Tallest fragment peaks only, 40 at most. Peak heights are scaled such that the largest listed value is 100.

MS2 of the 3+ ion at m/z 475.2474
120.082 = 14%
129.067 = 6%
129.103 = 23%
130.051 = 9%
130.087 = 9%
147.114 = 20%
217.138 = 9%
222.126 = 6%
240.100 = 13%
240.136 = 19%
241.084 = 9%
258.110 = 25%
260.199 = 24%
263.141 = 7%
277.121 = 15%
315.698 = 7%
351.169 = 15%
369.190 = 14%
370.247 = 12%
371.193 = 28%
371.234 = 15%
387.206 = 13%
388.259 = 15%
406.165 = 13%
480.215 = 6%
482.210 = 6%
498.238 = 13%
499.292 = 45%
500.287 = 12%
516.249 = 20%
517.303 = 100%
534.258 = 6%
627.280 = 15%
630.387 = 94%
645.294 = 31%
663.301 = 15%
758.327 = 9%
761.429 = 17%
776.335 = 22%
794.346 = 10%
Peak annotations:
| m/z | ion |
|---|---|
| 147.114 | y1 |
| 260.199 | y2 |
| 388.259 | y3 |
| 517.303 | y4 |
| 630.387 | y5 |
| 315.698 | y5^2+ |
| 761.429 | y6 |
| 534.258 | b4 |
| 663.301 | b5 |
| 794.346 | b6 |
| 129.103 | y1-H2O |
| 130.087 | y1-NH3 |
| 370.247 | y3-H2O |
| 371.234 | y3-NH3 |
| 499.292 | y4-H2O |
| 240.136 | b2-H2O |
| 387.206 | b3-H2O |
| 516.249 | b4-H2O |
| 645.294 | b5-H2O |
| 776.335 | b6-H2O |
| 258.110 | internal Q(+0.98)Q |
| 277.121 | internal FE |
| 371.193 | internal IQ(+0.98)Q |
| 406.165 | internal FEE |
| 120.082 | immonium F |
Peptide candidates:
1. EKFEEMIQ(+0.98)QIK [near certain, 98%]
Calculated mass: 1422.7065 Da; Precursor error: +9.8 ppm; Intensity explained: 80%; Cleavages seen: 7 of 10; Protein match: T-complex protein 1 subunit epsilon (CCT5, P48643); Residues the ladder does not order: E1-E4

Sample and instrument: Sampled organism(s): Homo sapiens. Digestion: trypsin. Dissociation method: HCD.